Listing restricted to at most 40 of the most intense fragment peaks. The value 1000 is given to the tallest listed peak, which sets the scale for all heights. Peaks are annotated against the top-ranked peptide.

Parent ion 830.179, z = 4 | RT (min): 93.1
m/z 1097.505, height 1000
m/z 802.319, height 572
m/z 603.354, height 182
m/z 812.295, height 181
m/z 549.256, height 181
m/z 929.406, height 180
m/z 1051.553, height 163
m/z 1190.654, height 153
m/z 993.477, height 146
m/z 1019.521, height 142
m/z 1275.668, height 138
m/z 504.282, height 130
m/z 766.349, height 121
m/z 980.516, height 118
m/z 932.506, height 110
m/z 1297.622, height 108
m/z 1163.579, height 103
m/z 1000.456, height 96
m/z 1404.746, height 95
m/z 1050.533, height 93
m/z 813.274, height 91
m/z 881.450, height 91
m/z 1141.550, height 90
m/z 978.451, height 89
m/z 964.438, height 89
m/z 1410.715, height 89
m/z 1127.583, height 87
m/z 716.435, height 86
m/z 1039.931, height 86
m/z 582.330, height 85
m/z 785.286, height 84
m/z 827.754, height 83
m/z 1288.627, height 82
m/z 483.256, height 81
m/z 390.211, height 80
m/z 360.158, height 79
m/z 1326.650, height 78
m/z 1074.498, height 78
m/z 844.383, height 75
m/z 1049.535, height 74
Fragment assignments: 390.211 y3; 766.349 y6; 929.406 y7; 1000.456 y8; 1097.505 y9; 549.256 y9++; 1297.622 y11; 1410.715 y12; 993.477 b8; 1163.579 b10; 1326.650 b11; 483.256 PVTNA internal; 582.330 PVTNAV internal
Candidates, best first:
  MK(+57.02)EIAEAYLGYPVTNAVITVPAYFNDSQR, 20%
  (+57.02)-MKEIAEAYLGYPVTNAVITVPAYFNDSQR, 10%
Same sequence; the site is what is uncertain.
Measured neutral mass: 3316.687 Da

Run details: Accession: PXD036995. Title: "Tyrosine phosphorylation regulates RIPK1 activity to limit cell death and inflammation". Species: Homo sapiens. Recorded for this sample: strain: HEK293T; material: cells; genotype: overexpression of Flag-tagged human RIPK1; treatment: anti-Flag pull-down of Flag-RIPK1; extract: anti-Flag immunoprecipitate, in-gel tryptic digest. The proteins had been digested by trypsin. Acquisition details: instrument Orbitrap Fusion, fragmentation HCD.